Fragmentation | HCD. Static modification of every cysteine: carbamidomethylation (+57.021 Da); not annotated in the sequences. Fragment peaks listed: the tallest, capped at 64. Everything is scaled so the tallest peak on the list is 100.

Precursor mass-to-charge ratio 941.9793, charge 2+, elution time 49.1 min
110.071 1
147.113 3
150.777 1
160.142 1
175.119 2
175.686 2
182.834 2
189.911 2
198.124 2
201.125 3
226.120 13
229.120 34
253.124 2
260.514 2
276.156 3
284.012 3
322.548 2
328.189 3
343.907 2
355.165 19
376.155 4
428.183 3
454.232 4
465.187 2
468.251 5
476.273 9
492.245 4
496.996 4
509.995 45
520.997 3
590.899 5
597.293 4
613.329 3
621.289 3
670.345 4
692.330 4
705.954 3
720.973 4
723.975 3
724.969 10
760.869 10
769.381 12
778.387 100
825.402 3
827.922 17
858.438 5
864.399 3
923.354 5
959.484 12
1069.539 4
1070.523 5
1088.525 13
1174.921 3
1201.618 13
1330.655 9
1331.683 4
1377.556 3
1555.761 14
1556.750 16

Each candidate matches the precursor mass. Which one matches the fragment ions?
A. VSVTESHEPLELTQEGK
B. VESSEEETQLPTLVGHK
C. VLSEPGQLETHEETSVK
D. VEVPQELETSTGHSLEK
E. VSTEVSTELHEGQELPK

Chosen: D (VEVPQELETSTGHSLEK). Series b and y, matched ions: 1 for A, 3 for B, 1 for C, 15 for D and 1 for E.

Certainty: confident, 99%
Identified fragments:
m/z 147.113: y1
m/z 276.156: y2
m/z 476.273: y4
m/z 613.329: y5
m/z 670.345: y6
m/z 858.438: y8
m/z 959.484: y9
m/z 1088.525: y10
m/z 1201.618: y11
m/z 1330.655: y12
m/z 1555.761: y14
m/z 778.387: y14++
m/z 827.922: y15++
m/z 229.120: b2
m/z 328.189: b3
m/z 1070.523: y10-H2O
m/z 769.381: y14-H2O++
m/z 201.125: a2
m/z 198.124: internal PQ-CO
m/z 226.120: internal PQ
m/z 355.165: internal PQE
m/z 454.232: internal EVPQ
m/z 468.251: internal PQEL
m/z 597.293: internal PQELE
m/z 110.071: Imm-H